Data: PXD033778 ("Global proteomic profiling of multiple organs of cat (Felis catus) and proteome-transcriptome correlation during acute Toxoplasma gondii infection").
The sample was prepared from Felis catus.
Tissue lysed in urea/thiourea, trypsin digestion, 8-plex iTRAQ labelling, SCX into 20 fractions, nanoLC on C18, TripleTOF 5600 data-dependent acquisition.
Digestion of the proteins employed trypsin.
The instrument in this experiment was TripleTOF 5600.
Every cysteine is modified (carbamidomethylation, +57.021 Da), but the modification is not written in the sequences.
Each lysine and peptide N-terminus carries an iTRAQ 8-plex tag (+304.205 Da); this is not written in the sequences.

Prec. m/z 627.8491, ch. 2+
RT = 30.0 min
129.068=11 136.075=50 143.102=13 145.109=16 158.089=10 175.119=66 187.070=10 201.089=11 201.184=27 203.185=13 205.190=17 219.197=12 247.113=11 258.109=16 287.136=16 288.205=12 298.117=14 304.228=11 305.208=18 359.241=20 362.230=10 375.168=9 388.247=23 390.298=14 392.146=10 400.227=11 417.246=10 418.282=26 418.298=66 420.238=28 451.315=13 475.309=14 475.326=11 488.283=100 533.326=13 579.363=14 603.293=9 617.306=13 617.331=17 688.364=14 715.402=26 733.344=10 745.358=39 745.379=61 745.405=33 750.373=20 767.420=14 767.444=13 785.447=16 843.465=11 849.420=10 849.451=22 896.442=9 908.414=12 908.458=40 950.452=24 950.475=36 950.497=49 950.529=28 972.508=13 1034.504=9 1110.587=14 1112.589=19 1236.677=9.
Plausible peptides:
1) TVFDEAIR	99%
Intensity explained: 20%
Bond coverage: 6 of 7
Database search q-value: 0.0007
Neutral mass: 1253.684 Da
Order taken from the database: F3-D4
Annotation: 175.119 y1; 288.205 y2; 359.241 y3; 488.283 y4; 733.344 y6-17; 750.373 y6; 767.420 b4; 849.451 y7